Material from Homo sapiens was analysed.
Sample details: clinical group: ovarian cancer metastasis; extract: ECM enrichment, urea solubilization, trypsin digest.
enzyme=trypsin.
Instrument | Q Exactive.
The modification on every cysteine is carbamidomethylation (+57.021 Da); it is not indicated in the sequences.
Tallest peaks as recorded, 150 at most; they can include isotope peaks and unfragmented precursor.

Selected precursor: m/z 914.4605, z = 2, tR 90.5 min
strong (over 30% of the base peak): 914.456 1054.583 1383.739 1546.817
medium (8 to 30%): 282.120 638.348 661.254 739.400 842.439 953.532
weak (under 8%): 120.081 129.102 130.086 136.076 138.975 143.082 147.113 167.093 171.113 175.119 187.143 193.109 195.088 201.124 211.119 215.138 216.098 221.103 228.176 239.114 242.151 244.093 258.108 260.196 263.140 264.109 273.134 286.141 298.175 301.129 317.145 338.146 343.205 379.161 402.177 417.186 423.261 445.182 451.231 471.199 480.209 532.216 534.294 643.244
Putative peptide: (+43.01)-THYSELTTLTSQYIK (90%)
Mods: carbamylation on the N-terminus
Chemical formula: C81H126N20O28
Intensity explained: 94%
Cleavages seen: 12 of 14
Source protein: Plectin (PLEC, Q15149)
Order taken from the database: T8-L9, S11-Q12
Identified fragments: 129.102 (y(1)-H2O) | 130.086 (y(1)-NH3) | 136.076 (Y immonium) | 147.113 (y(1)) | 187.143 (internal LT-CO) | 215.138 (internal LT) | 216.098 (internal SQ) | 260.196 (y(2)) | 264.109 (b(2)-H2O) | 273.134 (internal HY-CO) | 282.120 (b(2)) | 301.129 (internal HY) | 317.145 (internal TSQ) | 379.161 (internal SQY) | 417.186 (a(3)) | 423.261 (y(3)) | 445.182 (b(3)) | 480.209 (internal TSQY) | 532.216 (b(4)) | 534.294 (y(4)-NH3) | 638.348 (y(5)) | 643.244 (b(5)-H2O) | 661.254 (b(5)) | 739.400 (y(6)) | 842.439 (y(14)++) | 914.456 (p++) | 953.532 (y(8)) | 1054.583 (y(9)) | 1383.739 (y(12)) | 1546.817 (y(13))